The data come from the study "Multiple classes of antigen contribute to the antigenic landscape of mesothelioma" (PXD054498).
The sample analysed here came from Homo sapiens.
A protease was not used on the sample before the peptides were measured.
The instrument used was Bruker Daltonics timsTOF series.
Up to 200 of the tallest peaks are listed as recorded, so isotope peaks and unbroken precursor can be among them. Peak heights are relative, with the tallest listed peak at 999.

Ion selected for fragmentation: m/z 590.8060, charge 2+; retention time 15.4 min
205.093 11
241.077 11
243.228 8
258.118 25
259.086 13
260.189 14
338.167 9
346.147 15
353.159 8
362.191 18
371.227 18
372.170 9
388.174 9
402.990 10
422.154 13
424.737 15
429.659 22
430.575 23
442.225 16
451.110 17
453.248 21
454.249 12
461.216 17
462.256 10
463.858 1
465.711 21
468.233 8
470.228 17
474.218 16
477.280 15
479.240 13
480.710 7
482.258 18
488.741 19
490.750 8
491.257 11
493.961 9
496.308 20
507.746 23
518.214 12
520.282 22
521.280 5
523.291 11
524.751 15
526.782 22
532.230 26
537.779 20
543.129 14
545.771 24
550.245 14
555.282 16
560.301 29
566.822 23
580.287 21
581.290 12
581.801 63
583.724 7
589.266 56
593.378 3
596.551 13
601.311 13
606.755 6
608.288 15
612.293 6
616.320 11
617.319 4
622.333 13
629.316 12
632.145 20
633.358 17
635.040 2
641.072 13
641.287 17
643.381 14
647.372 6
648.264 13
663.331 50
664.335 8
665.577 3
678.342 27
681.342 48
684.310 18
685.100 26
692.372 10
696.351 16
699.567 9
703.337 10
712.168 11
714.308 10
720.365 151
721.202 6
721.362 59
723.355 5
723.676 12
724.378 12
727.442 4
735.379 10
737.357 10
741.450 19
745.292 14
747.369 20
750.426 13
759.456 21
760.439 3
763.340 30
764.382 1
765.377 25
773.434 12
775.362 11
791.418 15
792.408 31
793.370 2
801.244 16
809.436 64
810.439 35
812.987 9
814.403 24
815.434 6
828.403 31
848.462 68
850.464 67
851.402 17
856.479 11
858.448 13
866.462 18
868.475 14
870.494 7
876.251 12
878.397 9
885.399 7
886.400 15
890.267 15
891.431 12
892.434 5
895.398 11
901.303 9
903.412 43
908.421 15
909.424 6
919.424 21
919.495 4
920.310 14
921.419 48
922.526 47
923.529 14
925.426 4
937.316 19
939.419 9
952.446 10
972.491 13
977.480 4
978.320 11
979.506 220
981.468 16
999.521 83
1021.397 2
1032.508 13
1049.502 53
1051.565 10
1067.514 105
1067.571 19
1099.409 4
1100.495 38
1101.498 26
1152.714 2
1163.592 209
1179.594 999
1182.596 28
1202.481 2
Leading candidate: EEIKEYEKL - very strong, 99%
Mods: none
Elemental formula: C53H85N11O19
Monoisotopic mass: 1179.6023 Da
Intensity explained: 16%
Cleavages seen: 8 of 8
Protein's organism: Homo sapiens
Observed mass: 1179.597 Da
Order taken from the database: none
Annotated peaks: {"241.077": "b2-H2O", "259.086": "b2", "260.189": "y2", "371.227": "y3-H2O", "372.170": "b3", "388.174": "b6-NH3^2+", "453.248": "y7-NH3^2+", "461.216": "b7^2+", "482.258": "b4-H2O", "581.801": "p-H2O^2+", "601.311": "a5", "612.293": "b5-NH3", "629.316": "b5", "663.331": "y5-H2O", "664.335": "y5-H2O iso1", "681.342": "y5", "764.382": "a6", "775.362": "b6-NH3", "791.418": "y6-H2O", "792.408": "b6", "809.436": "y6", "810.439": "y6 iso1", "903.412": "b7-H2O", "921.419": "b7", "922.526": "y7", "923.529": "y7 iso1", "1032.508": "b8-NH3", "1049.502": "b8", "1051.565": "y8"}